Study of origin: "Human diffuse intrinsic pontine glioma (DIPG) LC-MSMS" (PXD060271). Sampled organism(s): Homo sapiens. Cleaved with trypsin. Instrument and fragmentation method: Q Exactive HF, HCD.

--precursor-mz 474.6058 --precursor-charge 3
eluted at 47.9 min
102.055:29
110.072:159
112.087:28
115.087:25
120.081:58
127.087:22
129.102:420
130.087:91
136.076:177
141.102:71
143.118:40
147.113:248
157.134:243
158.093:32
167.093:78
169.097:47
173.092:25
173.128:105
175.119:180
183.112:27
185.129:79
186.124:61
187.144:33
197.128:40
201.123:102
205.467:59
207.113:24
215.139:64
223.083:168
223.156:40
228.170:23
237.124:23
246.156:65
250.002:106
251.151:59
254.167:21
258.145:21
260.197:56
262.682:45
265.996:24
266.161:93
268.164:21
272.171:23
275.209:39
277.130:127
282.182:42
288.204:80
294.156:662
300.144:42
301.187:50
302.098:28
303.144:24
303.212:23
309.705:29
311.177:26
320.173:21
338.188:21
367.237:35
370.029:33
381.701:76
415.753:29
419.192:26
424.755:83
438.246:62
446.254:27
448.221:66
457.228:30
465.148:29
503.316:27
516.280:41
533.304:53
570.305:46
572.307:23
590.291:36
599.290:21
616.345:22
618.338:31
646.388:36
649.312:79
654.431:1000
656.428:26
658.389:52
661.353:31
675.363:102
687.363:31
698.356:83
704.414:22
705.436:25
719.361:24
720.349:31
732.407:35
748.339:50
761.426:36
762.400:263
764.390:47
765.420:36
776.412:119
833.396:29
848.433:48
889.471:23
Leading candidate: (+57.02)-LKYALTGDEVKK [weak]; alternatively LK(+57.02)YALTGDEVKK [very weak]
Positional isomers that this scan does not fully resolve.
Identified fragments (first sequence): 102.055 E immonium; 129.102 y1-H2O; 130.087 y1-NH3; 136.076 Y immonium; 141.102 b2-H2O^2; 143.118 a1; 147.113 y1; 275.209 y2; 282.182 b2-NH3; 338.188 y6^2; 503.316 y4; 516.280 b4-NH3; 533.304 b4; 618.338 y5; 646.388 b5; 675.363 y6; 776.412 y7